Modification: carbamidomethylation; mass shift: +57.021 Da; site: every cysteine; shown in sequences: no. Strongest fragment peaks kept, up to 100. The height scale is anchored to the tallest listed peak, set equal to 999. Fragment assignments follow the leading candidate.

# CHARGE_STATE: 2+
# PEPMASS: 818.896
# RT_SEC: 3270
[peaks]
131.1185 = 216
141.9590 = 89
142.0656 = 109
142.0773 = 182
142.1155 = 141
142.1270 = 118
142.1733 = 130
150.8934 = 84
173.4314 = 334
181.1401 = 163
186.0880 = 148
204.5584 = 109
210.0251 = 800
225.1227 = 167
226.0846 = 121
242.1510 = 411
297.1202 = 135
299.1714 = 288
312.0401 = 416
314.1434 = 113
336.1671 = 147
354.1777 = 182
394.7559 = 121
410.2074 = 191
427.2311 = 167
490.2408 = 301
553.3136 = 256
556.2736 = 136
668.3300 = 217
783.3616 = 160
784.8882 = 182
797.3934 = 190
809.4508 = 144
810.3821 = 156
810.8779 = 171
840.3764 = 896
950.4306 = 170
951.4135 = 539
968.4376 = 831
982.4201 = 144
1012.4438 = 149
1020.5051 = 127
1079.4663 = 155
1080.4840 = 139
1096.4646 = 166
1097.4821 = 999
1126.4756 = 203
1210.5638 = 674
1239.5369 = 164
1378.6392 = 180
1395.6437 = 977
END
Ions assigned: 181.1401 y1 +R[+6.0201], 668.3300 y6, 783.3616 y7 +D, 840.3764 y8 +G, 968.4376 y9 +Q, 1097.4821 y10 +E, 1210.5638 y11 +L, 1395.6437 y13 +GQ, 242.1510 b2 +LQ, 299.1714 b3 +G, 427.2311 b4 +Q, 950.4306 y9-H2O, 951.4135 y9-NH3, 1079.4663 y10-H2O, 225.1227 b2-NH3, 410.2074 b4-NH3, 1239.5369 b12-NH3, 810.3821 precursor-NH3^2, 186.0880 QG internal, 314.1434 QGQ internal, 810.8779 precursor-NH3^2 M+1
Leading candidate: LQGQLEQGDDTAAER[+6.0201] (0.99)
Calculated mass: 1635.7796 Da
Share of listed intensity explained: 57%
Neutral mass: 1635.777 Da
Residues the ladder does not order: L1-Q2, D10-E14

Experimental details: The material is from Homo sapiens. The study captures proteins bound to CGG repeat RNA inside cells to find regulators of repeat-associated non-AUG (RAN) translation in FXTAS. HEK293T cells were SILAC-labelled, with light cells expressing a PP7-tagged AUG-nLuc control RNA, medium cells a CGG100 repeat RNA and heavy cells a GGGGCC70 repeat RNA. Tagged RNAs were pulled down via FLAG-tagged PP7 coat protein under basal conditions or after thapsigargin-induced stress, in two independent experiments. The digestion used trypsin. Mass spectrometer Orbitrap Fusion, fragmentation HCD.